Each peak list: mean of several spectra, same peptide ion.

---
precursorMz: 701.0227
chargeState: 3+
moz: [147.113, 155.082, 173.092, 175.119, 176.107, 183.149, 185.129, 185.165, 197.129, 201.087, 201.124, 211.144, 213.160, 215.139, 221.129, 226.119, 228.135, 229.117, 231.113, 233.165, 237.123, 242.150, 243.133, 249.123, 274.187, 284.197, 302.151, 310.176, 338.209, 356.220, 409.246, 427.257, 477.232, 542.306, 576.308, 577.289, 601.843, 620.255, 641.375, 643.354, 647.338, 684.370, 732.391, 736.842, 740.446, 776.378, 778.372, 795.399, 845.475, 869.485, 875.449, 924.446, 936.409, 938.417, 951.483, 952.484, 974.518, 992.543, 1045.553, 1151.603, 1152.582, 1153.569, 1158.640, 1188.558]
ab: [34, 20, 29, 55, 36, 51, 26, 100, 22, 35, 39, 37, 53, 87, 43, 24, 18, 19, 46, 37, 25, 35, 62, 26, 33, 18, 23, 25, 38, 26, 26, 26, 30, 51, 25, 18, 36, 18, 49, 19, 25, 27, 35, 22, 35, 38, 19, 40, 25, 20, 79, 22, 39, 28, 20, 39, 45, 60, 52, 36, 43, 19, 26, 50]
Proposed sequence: VMQAFPGAF[Deamidated]PNAEVVGNPVR [probable]
Mods: deamidation on F9
Elemental formula: C95H145N25O27S
Calculated mass: 2100.0462 Da
Bond coverage: 9 of 19
Explained peaks: 175.12 (y1), 274.19 (y2), 542.31 (y5), 641.38 (y6), 740.45 (y7), 869.49 (y8), 1151.60 (y11), 576.31 (y11²⁺), 231.11 (b2), 577.29 (b5)

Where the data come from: The sample analysed here came from Escherichia coli. Fragmentation was carried out by HCD.